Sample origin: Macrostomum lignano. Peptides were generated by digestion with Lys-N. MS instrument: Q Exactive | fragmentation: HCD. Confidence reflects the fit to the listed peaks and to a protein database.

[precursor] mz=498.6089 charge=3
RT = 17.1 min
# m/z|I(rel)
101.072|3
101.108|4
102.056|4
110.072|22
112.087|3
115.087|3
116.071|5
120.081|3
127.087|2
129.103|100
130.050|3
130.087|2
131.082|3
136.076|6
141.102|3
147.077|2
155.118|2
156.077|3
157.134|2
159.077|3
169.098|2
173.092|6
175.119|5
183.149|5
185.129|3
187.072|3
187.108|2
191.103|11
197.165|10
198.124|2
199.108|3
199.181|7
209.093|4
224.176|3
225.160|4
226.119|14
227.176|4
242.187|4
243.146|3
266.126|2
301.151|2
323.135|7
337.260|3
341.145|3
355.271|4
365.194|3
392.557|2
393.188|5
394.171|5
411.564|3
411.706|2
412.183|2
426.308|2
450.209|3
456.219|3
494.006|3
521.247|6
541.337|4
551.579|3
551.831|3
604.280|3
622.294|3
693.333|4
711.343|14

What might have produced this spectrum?
KLIADNKPSAHGATA 99%

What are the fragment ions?
101.108 a1+ | 110.072 imm H | 173.092 y2-H2O+ | 191.103 y2+ | 224.176 b2-H2O+ | 225.160 b2-NH3+ | 242.187 b2+ | 266.126 internal AHG | 301.151 y4-H2O+ | 337.260 b3-H2O+ | 355.271 b3+ | 393.188 internal PSAH | 411.706 y9-NH3++ | 426.308 b4+ | 450.209 internal PSAHG | 456.219 y5+ | 521.247 internal PSAHGA | 541.337 b5+ | 693.333 y8-H2O+ | 711.343 y8+

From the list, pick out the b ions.
b2, b3, b4 and b5.

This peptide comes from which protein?
Tubulin polymerization-promoting protein family member 3 (A0A1I8GFU7), residues 504 to 518; it is shared, with other genes numbering 2.

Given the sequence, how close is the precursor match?
That is an error of +3.4 ppm, since the calculated m/z is 498.6072.